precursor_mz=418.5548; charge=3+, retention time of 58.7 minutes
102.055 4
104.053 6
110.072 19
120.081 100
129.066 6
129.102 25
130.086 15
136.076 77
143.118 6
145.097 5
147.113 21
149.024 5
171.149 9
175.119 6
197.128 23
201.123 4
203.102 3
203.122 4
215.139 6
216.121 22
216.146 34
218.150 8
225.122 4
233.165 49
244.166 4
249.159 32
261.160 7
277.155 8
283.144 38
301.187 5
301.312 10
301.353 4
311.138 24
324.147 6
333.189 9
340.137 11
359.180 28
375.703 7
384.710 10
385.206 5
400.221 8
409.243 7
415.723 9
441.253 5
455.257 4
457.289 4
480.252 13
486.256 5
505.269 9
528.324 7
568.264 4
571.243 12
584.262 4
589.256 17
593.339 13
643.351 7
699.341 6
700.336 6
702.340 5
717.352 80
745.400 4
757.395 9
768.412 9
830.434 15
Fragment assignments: 120.081 (immonium F) | 129.102 (y1-H2O) | 130.086 (y1-NH3) | 136.076 (immonium Y) | 147.113 (y1) | 233.165 (int. FL-CO) | 249.159 (a2) | 261.160 (int. FL) | 277.155 (b2) | 283.144 (int. YF-CO) | 311.138 (int. YF) | 359.180 (y6 2+) | 415.723 (y7 2+) | 480.252 (y8-H2O 2+) | 505.269 (y4) | 571.243 (int. PDRSD) | 699.341 (y6-H2O) | 700.336 (y6-NH3) | 717.352 (y6) | 830.434 (y7)
Likeliest peptide: IYFLPDRSDK
Estimated confidence: firm
Theoretical neutral mass: 1252.6452 Da
Error: -2.1 ppm
Order not shown by the fragments: I1-Y2, P5-D6, R7-D9

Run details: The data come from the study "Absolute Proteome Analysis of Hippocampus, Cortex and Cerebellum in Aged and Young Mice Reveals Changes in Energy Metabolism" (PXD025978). The material is from Mus musculus. Sample conditions: strain: C57BL/10J; extract: SDS lysate, MED FASP LysC and trypsin digest. The digest was prepared with trypsin. Recorded with HCD fragmentation (instrument: Q Exactive HF).